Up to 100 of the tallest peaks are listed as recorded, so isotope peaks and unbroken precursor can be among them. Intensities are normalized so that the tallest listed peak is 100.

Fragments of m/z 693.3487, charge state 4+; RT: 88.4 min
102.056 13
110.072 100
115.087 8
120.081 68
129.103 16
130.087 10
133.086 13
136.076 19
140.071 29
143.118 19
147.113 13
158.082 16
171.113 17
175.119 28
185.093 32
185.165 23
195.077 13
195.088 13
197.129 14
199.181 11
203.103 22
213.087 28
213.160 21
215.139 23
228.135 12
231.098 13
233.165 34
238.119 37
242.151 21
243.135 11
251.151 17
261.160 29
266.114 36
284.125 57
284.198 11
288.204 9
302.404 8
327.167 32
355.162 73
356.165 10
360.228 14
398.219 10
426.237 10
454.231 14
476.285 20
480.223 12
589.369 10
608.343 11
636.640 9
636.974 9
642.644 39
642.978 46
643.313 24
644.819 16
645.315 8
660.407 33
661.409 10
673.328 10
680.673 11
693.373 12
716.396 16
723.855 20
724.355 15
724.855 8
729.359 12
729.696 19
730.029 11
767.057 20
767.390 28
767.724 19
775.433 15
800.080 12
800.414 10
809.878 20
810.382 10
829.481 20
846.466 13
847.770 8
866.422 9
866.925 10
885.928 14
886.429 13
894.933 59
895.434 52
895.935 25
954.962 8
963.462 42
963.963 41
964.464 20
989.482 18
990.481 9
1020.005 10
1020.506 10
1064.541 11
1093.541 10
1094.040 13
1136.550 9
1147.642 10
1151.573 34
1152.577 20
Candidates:
1) ETAAVIFLHGLGDTGHSW(diox)ADALSTIR [0.90]
Mods: dioxidation on W18
Formula: C122H188N34O40
Monoisotopic mass: 2769.3722 Da
Share of listed intensity explained: 77%
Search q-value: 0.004
From protein: Acyl-protein thioesterase 2 (LYPLA2, O95372)
Species: Homo sapiens
Precursor neutral mass: 2769.366 Da
Residues whose order the peaks leave open: E1-T2, G12-D13, S23-T24
Labelled peaks:
| m/z | ion |
|---|---|
| 110.07 | H immonium |
| 355.16 | b4-18 |
| 120.08 | F immonium |
| 894.93 | y17^2 |
| 284.13 | b3-18 |
| 895.43 | y17^2+i |
| 642.98 | y18^3+i |
| 963.46 | y18^2 |
| 963.96 | y18^2+i |
| 642.64 | y18^3 |
| 233.17 | int. IF-28 |
| 1151.57 | y10 |
| 660.41 | y6 |
| 261.16 | int. IF |
| 175.12 | y1 |
| 213.09 | b2-18 |
| 767.39 | y21^3+i |
| 895.94 | y17^2+2i |
| 643.31 | y18^3+2i |
| 215.14 | int. TI |
| 185.17 | int. VI-28 |
| 203.10 | a2 |
| 213.16 | int. VI |
| 242.15 | int. AAV |
| 964.46 | y18^2+2i |
| 767.06 | y21^3 |
| 809.88 | y15^2 |
| 476.29 | y4 |
| 723.86 | y13^2 |
| 1152.58 | y10+i |
| 729.70 | y20^3+i |
| 143.12 | int. AV-28 |
| 767.72 | y21^3+2i |
| 989.48 | b19-18^2 |
| 251.15 | int. LH |
| 171.11 | int. AV |
| 644.82 | y11^2 |
| 724.36 | y13^2+i |
| 775.43 | y7 |
| 454.23 | b5-18 |
| 197.13 | int. TI-18 |
| 885.93 | y17-18^2 |
| 360.23 | int. VIF |
| 195.09 | int. HG |
| 231.10 | b2 |
| 886.43 | y17-18^2+i |
| 1094.04 | y20^2+i |
| 846.47 | y8 |
| 102.06 | a1 |
| 729.36 | y20^3 |
| 228.14 | int. GLG |
| 800.08 | y22^3 |
| 730.03 | y20^3+2i |
| 1064.54 | y9 |
| 284.20 | int. AVI |
| 800.41 | y22^3+i |
| 1020.01 | y19^2 |
| 356.17 | b4-18+i |
| 398.22 | int. FLH |
| 866.93 | y16^2+i |
| 1020.51 | y19^2+i |
| 810.38 | y15^2+i |
| 661.41 | y6+i |
| 1093.54 | y20^2 |
| 673.33 | y12^2 |
| 589.37 | y5 |
| 288.20 | y2 |
| 866.42 | y16^2 |
| 645.32 | y11^2+i |
| 724.86 | y13^2+2i |

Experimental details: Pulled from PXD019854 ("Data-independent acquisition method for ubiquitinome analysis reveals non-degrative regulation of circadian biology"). This sample is of Homo sapiens origin. Conditions of this sample: strain: U2OS; material: cells; treatment: MG132 (proteasome inhibitor); dose: 10 µM; time: 4 h; medium: DMEM with 10% fetal bovine serum; extract: diGly (K-ε-GG) antibody enrichment; fraction: pool P1. Digestion of the proteins employed trypsin. For these measurements the instrument was Q Exactive and fragmentation was done by HCD.